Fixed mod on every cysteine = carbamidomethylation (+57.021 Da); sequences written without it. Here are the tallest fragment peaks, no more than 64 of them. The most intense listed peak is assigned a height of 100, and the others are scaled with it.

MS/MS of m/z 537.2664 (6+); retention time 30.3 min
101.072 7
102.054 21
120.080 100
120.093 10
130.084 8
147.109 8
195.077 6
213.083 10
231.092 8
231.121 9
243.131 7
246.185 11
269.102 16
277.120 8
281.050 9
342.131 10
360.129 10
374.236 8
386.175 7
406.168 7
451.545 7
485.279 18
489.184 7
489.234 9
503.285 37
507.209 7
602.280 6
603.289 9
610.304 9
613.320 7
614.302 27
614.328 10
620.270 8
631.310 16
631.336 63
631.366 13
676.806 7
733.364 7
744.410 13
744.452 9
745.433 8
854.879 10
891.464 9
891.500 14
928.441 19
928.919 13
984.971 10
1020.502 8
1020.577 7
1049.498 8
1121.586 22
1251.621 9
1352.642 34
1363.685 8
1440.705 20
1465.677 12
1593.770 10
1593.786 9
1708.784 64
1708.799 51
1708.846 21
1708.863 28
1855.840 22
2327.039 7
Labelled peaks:
m/z 147.109: y1 +K
m/z 246.185: y2 +V
m/z 374.236: y3 +Q
m/z 503.285: y4 +E
m/z 631.336: y5 +Q
m/z 744.410: y6 +L
m/z 891.500: y7 +F
m/z 1020.502: y8 +E
m/z 1121.586: y9 +T
m/z 1363.685: y11 +IE
m/z 269.102: b2 +MH
m/z 406.168: b3 +H
m/z 1352.642: b12
m/z 676.806: b12++
m/z 451.545: b12+++
m/z 1465.677: b13 +L
m/z 733.364: b13++
m/z 489.234: b13+++
m/z 1593.770: b14 +Q
m/z 1708.799: b15 +D
m/z 854.879: b15++
m/z 1855.840: b16 +F
m/z 928.441: b16++
m/z 984.971: b17++ +I
m/z 1049.498: b18++ +E
m/z 130.084: y1-NH3
m/z 485.279: y4-H2O
m/z 243.131: y4-H2O++
m/z 613.320: y5-H2O
m/z 614.302: y5-NH3
m/z 213.083: internal DP
m/z 231.092: internal ET
m/z 277.120: internal EF
m/z 507.209: internal ETEF
m/z 101.072: Imm-Q
m/z 102.054: Imm-E
m/z 120.080: Imm-F
Potential peptides:
* MHHIAGEHRDPALQDFIETEFLQEQVK: 99%
Mods: none | Molecular formula: C142H216N40O44S | Backbone bonds with an ion: 17 of 26 | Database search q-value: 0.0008 | Measured neutral mass: 3217.555 Da | Order taken from the database: M1-H2, I4-A12

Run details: In terms of species, the sample is from Opisthorchis viverrini. Conditions of this sample: material: 120k extracellular vesicles from adult worm excretory/secretory products; medium: RPMI 1640 with 1% glucose; extract: intravesicular cargo proteins (sonication release); fraction: gel slice 5. The digest was prepared with trypsin. The mass spectrometer used for acquisition was TripleTOF 6600.